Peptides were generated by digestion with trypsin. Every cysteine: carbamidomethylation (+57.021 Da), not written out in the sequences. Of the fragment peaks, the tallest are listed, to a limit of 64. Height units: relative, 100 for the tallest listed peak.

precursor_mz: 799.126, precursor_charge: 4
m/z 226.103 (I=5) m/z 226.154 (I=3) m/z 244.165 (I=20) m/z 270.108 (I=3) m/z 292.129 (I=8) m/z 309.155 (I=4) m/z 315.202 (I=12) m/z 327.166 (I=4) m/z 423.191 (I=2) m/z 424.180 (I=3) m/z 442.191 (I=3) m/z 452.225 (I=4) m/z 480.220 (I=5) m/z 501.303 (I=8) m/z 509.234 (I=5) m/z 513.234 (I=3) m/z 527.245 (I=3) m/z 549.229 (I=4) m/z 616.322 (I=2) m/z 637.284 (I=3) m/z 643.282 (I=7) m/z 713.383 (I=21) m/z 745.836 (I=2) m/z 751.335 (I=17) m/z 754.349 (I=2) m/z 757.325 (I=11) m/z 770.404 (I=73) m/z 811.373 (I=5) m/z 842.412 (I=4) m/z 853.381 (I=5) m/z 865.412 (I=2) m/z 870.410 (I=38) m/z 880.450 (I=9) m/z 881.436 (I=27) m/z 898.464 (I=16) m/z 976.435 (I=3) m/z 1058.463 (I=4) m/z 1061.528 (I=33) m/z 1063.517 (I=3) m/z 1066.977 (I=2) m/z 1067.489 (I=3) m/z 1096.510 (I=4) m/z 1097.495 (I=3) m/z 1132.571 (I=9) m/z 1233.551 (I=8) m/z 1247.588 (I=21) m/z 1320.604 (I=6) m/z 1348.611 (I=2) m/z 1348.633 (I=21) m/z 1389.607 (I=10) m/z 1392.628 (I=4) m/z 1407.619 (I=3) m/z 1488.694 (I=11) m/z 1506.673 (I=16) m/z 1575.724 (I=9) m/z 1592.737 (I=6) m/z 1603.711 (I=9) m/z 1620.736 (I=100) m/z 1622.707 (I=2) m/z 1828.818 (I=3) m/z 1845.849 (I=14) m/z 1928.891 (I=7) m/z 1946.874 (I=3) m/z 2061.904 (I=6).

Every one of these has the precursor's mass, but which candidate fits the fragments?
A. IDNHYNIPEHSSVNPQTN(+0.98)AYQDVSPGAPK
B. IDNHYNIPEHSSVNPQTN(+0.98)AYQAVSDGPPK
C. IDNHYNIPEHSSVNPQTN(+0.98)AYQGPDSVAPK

C, peptide IDNHYNIPEHSSVNPQTN(+0.98)AYQGPDSVAPK. The b and y ions that match come to 22 for A, 22 for B and 25 for C.

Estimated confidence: high, 99%
Peak labels: y2-H2O 226.15; y2 244.17; int GPD 270.11; int YQ 292.13; int PQT-H2O 309.16; y3 315.20; int PQT 327.17; int PQTN(+0.98) 442.19; a4 452.23; b4 480.22; y5 501.30; y6 616.32; b5 643.28; y7 713.38; b6 757.33; y8 770.40; a7 842.41; b7-NH3 853.38; b7 870.41; y9-H2O 880.45; y9-NH3 881.44; y9 898.46; b19-NH3++ 1058.46; y10 1061.53; b19++ 1066.98; b9 1096.51; y11 1132.57; b10 1233.55; y12 1247.59; b11 1320.60; y13 1348.63; b12-H2O 1389.61; b12 1407.62; b13-H2O 1488.69; b13 1506.67; a14 1592.74; b14-NH3 1603.71; b14 1620.74; b16-NH3 1828.82; b16 1845.85; b17-H2O 1928.89; b17 1946.87; b18 2061.90